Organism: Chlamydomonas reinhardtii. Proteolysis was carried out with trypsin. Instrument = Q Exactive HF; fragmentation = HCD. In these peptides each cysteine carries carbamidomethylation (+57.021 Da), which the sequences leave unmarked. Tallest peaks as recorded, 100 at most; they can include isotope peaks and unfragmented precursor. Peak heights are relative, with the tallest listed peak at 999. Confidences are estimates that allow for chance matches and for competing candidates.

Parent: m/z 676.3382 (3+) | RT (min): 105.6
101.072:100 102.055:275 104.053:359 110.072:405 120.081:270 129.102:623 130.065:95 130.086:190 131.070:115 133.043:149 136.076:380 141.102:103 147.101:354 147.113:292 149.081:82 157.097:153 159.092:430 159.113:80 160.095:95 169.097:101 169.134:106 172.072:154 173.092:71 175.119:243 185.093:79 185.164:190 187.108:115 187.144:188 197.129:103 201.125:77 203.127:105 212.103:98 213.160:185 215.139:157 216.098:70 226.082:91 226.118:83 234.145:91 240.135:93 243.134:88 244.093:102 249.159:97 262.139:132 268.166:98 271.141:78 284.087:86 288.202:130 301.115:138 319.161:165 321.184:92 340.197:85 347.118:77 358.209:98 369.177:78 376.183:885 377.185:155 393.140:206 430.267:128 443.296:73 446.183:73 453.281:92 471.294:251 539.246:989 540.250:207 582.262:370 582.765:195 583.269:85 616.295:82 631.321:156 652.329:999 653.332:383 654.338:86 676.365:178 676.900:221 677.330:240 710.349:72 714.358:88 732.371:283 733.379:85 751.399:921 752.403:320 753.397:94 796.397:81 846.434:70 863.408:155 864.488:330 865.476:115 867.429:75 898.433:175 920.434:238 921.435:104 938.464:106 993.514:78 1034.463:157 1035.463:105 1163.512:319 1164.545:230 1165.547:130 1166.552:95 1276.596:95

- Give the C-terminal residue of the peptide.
  Lysine, written K.

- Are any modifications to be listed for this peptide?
  No, none to report.

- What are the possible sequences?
  KGATICTMGNELVLYGGDK (0.99)

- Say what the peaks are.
  102.055 is immonium E | 104.053 is immonium M | 120.081 is b3-18^2 | 129.102 is y1-18 | 130.086 is y1-17 | 133.043 is immonium C(cam) | 136.076 is immonium Y | 147.113 is y1 | 169.097 is b2-17 | 172.072 is internal-GN | 173.092 is internal-AT | 185.164 is internal-LV-28 | 187.144 is internal-TI-28 | 197.129 is internal-TI-18 | 213.160 is internal-LV | 215.139 is internal-TI | 216.098 is internal-NE-28 | 226.082 is internal-NE-18 | 240.135 is b3-17 | 243.134 is internal-EL | 244.093 is internal-NE | 262.139 is y2 | 301.115 is internal-GNE | 319.161 is y3 | 340.197 is b4-18 | 358.209 is b4 | 376.183 is y4 | 377.185 is y4 iso1 | 393.140 is internal-YGGD | 443.296 is a5 | 453.281 is b5-18 | 471.294 is b5 | 539.246 is y5 | 540.250 is y5 iso1 | 582.262 is b11^2 | 582.765 is b11^2 iso1 | 583.269 is b11^2 iso2 | 631.321 is b6 | 652.329 is y6 | 653.332 is y6 iso1 | 654.338 is y6 iso2 | 714.358 is b7-18 | 732.371 is b7 | 733.379 is b7 iso1 | 751.399 is y7 | 752.403 is y7 iso1 | 863.408 is b8 | 864.488 is y8 | 920.434 is b9 | 921.435 is b9 iso1 | 993.514 is y9 | 1034.463 is b10 | 1035.463 is b10 iso1 | 1163.512 is b11 | 1276.596 is b12